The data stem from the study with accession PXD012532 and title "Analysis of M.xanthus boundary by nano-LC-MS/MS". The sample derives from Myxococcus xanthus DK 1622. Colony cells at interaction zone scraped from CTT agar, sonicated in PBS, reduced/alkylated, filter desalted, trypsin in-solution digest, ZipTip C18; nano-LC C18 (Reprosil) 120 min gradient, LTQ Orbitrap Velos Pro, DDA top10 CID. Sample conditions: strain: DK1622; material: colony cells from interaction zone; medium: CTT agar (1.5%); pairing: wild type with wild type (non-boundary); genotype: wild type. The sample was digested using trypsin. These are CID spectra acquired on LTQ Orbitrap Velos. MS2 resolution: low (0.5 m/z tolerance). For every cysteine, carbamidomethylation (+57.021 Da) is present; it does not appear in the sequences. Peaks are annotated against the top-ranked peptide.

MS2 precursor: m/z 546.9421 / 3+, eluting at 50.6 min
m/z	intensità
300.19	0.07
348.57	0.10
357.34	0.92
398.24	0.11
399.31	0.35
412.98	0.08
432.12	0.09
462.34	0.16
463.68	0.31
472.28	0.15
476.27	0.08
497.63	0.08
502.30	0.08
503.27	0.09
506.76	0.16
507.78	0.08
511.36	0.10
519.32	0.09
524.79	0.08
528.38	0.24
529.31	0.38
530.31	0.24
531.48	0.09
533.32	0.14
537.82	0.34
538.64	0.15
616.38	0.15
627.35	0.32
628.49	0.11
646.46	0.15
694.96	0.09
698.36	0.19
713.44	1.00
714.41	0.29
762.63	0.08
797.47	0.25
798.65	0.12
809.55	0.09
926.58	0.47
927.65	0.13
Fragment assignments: 472.28 y4; 616.38 y6 +GS; 713.44 y7 +P; 357.34 y7++; 506.76 y10++ +AVE; 762.63 y16++; 528.38 b6; 627.35 b7 +V; 698.36 b8 +A; 797.47 b9 +V; 399.31 b9++; 926.58 b10 +E; 463.68 b10++; 462.34 y9-H2O++; 511.36 b6-NH3; 503.27 b11-H2O++; 628.49 b7 isotope; 714.41 y7 isotope; 798.65 b9 isotope; 927.65 b10 isotope
Top hit: DGGAQVVAVEPGSPAER (near certain)
PTMs: none
Molecular formula: C68H111N21O26
Bond coverage: 8 of 16
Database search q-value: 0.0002
Organism: Myxococcus xanthus
Observed mass: 1637.804 Da